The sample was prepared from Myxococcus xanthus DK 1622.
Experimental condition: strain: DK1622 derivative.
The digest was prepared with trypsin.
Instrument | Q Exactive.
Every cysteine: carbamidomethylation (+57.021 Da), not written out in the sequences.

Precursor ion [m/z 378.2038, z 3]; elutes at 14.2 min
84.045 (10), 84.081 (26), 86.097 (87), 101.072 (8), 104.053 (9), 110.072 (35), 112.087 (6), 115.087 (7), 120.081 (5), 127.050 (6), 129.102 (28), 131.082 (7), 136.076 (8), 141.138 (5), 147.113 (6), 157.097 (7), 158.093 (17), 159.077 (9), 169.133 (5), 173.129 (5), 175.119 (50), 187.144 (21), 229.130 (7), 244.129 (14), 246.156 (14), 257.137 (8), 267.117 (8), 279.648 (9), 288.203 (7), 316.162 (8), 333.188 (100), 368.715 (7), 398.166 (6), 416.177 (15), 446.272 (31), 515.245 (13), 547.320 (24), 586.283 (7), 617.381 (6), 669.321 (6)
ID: GDKDVATISAR
Confidence: 99%
Formula: C46H81N15O18
Share of listed intensity explained: 68%
Bonds covered: 7 of 10
Protein match: Tryptophan synthase beta chain (trpB, Q1CZH3)
Matched peaks: {"immonium K-NH3": 84.081, "immonium L/I": 86.097, "immonium R-NH3": 112.087, "internal SA-CO": 131.082, "y1-NH3": 158.093, "internal SA": 159.077, "y1": 175.119, "y2-NH3": 229.130, "internal DK": 244.129, "y2": 246.156, "y3-NH3": 316.162, "y3": 333.188, "b4-H2O": 398.166, "b4": 416.177, "y4": 446.272, "b5": 515.245, "y5": 547.320, "b6": 586.283, "b7-H2O": 669.321}